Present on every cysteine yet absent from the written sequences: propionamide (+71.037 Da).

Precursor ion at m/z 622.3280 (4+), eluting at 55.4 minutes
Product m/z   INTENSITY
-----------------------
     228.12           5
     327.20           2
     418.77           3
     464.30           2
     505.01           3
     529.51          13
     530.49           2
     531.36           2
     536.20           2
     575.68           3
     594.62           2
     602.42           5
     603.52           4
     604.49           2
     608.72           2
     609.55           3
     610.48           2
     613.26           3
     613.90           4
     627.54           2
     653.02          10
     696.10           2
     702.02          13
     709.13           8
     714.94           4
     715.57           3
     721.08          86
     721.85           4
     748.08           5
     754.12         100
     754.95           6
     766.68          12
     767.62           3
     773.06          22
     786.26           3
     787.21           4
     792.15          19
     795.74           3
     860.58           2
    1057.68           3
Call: LNVGFTHSVDYPVPEGIKIDASK
Certainty: very likely
Could also be: none close
Mods: none
Formula: C113H176N28O35
Monoisotopic mass: 2485.2853 Da
Matched intensity: 73%
Bond coverage: 9 of 22
Identified fragments:
ion	m/z
b2	228.12
b3	327.20
y10^2	529.51
b5	531.36
y12^2	627.54
y18^3	653.02
y19^3	702.02
y13^2	709.13
b13^2	715.57
y20^3	721.08
y21^3	754.12
y14^2	766.68
y22^3	792.15
y10	1057.68

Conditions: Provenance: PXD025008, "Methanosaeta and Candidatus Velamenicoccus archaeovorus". Conditions of this sample: run type: fraction series; organism: Methanosaeta and Candidatus Velamenicoccus archaeovorus (enrichment culture); material: cells; medium: methanogenic medium with limonene as carbon source; fraction: gel slice 10. The proteins were cleaved with trypsin. Instrument: LTQ Orbitrap Velos; fragmentation: CID. Fragment tolerance: 0.5 m/z.